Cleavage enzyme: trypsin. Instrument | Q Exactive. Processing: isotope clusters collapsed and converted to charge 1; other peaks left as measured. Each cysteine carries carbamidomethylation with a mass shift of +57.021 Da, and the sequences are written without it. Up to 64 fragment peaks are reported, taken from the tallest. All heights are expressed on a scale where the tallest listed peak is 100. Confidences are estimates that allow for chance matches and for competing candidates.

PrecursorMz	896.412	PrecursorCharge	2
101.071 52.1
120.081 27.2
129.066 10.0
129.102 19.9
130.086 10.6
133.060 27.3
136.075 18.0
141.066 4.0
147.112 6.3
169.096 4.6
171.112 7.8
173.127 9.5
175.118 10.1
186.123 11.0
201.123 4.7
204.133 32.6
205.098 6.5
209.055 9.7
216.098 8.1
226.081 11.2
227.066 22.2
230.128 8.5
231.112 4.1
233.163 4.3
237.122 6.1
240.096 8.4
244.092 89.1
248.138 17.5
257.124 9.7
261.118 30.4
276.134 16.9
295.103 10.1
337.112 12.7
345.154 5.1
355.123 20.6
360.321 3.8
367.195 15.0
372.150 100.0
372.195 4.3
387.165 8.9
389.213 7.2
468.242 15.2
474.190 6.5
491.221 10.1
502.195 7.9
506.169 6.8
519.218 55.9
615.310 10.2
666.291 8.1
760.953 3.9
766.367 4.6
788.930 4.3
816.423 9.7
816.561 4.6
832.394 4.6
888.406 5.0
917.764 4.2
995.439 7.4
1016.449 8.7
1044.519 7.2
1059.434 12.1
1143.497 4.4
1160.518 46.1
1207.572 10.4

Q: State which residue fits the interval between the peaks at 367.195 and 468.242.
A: A difference of 101.047 is observed; it matches threonine (T), residue mass 101.048.

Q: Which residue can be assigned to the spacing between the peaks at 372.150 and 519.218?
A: The match is phenylalanine (F): gap 147.068, residue mass 147.068.

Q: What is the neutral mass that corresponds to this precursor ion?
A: 1790.809 Da, found by subtracting 1.00728 from the m/z and multiplying the difference by 2.

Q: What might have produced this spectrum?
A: DQQFIGSSGQEFTYGK, confident, 99%

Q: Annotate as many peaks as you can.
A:
y1	147.112
y2	204.133
y3	367.195
y4	468.242
y5	615.310
y11	1160.518
b2	244.092
b3	372.150
b4	519.218
y1-H2O	129.102
y1-NH3	130.086
y2-H2O	186.123
y11-NH3	1143.497
b2-H2O	226.081
b2-NH3	227.066
b3-NH3	355.123
b4-NH3	502.195
a2	216.098
a4	491.221
int IG	171.112
int QF-CO	248.138
int QQ	257.124
int QF	276.134
immonium Q	101.071
immonium F	120.081
immonium Y	136.075

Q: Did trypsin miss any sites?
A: There are none.